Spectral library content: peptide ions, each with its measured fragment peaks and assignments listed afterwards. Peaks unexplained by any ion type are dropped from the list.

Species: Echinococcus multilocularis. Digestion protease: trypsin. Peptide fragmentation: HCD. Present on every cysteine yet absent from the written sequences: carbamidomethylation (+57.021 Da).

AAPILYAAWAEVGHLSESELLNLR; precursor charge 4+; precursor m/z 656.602
183.149 79 int. PI-CO
195.088 18 int. GH
199.180 28 int. IL-CO
201.087 14 int. AE
201.123 16 int. LS
211.144 61 int. PI
227.175 13 int. IL
228.134 12 int. LN
240.134 22 b3
251.150 12 int. HL
258.122 14 int. AW
288.202 12 y2
308.169 11 int. GHL
324.227 44 int. PIL
348.191 14 int. LYA
353.218 16 b4
385.219 12 y3-NH3
395.265 12 int. APIL
402.246 67 y3
466.302 18 b5
487.290 22 int. PILY
515.330 100 y4
558.329 33 int. PILYA
628.414 65 y5
684.365 11 y12^2+
757.451 16 y6
789.408 17 y14-H2O^2+
798.416 15 y14^2+
825.422 12 y15-NH3^2+
833.939 38 y15^2+
844.491 26 y7
918.466 21 y16-NH3^2+
926.981 10 y16^2+
973.523 18 y8
1060.562 68 y9
1173.655 39 y10
Reliability: 0.99